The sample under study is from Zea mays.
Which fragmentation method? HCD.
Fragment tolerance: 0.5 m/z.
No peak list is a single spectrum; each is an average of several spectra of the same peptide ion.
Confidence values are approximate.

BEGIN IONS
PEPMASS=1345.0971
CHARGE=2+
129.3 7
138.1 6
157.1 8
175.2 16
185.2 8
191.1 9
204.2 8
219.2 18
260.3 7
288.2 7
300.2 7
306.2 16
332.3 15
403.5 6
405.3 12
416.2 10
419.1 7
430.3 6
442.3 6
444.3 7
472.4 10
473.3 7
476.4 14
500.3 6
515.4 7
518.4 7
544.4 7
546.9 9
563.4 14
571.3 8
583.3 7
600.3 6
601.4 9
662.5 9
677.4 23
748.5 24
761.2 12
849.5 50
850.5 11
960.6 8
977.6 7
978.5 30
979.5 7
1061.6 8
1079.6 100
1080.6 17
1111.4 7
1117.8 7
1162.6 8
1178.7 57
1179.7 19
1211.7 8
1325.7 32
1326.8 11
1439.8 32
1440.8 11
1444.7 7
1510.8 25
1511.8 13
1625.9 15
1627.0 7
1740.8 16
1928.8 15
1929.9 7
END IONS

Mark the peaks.
175.2: y1; 306.2: y2; 405.3: y3; 476.4: y4; 563.4: y5; 677.4: y6; 748.5: y7; 849.5: y8; 978.5: y9; 1079.6: y10; 1178.7: y11; 1325.7: y12; 1439.8: y13; 1510.8: y14; 1625.9: y15; 1740.8: y16; 1928.8: y18; 219.2: b2; 332.3: b3; 518.4: b5; 157.1: y1-H2O; 288.2: y2-H2O; 960.6: y9-H2O; 1061.6: y10-H2O; 500.3: b5-H2O; 571.3: b6-H2O; 191.1: a2; 850.5: y8 M+1; 979.5: y9 M+1; 1080.6: y10 M+1; 1179.7: y11 M+1; 1326.8: y12 M+1; 1440.8: y13 M+1; 1627.0: y15 M+1; 1929.9: y18 M+1

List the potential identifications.
FALADAGDGMDDANFVTETANSAVMR
Estimated confidence: 0.99

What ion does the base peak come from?
The identity of the m/z 1079.6 peak is y10: the last 10 residues (TETANSAVMR), charge 1+.

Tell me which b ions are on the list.
b2, b3 and b5.